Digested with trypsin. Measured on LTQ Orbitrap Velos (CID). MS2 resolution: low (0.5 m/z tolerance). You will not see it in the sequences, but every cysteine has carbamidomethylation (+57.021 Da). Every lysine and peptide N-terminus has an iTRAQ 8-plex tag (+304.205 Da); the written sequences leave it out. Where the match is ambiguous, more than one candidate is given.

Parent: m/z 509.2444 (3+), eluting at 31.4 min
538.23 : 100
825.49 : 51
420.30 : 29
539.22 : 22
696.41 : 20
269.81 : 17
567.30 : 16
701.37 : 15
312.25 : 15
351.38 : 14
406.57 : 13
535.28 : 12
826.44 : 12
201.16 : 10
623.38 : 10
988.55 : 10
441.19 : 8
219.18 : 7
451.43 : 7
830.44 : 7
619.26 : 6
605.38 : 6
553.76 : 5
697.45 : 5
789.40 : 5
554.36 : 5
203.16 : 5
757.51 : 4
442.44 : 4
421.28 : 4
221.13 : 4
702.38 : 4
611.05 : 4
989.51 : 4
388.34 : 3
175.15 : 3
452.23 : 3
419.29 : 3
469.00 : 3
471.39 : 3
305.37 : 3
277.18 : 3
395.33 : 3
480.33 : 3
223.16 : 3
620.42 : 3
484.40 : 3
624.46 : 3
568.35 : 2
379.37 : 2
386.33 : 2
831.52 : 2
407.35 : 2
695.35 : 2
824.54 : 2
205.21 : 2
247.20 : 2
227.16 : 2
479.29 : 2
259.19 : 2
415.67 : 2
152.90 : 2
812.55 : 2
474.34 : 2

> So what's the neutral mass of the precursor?
Subtract 1.00728 from the m/z and multiply the result by 3: 1524.711 Da.

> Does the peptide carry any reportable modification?
No modification to report.

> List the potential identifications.
DFEEYPEHR (prob. 0.99)

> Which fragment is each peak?
175.15 y1 | 312.25 y2 | 441.19 y3 | 221.13 y3^2+ | 538.23 y4 | 269.81 y4^2+ | 701.37 y5 | 351.38 y5^2+ | 830.44 y6 | 480.33 y7^2+ | 553.76 y8^2+ | 420.30 b1 | 567.30 b2 | 696.41 b3 | 825.49 b4 | 988.55 b5 | 421.28 b1 13C | 539.22 y4 13C | 568.35 b2 13C | 697.45 b3 13C | 702.38 y5 13C | 826.44 b4 13C | 831.52 y6 13C | 989.51 b5 13C

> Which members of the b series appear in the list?
b1, b2, b3, b4 and b5.

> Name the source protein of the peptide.
Exportin-1 (Xpo1, Q80U96, Rattus norvegicus), residues 837 to 845 (other genes whose proteins hold it: 1).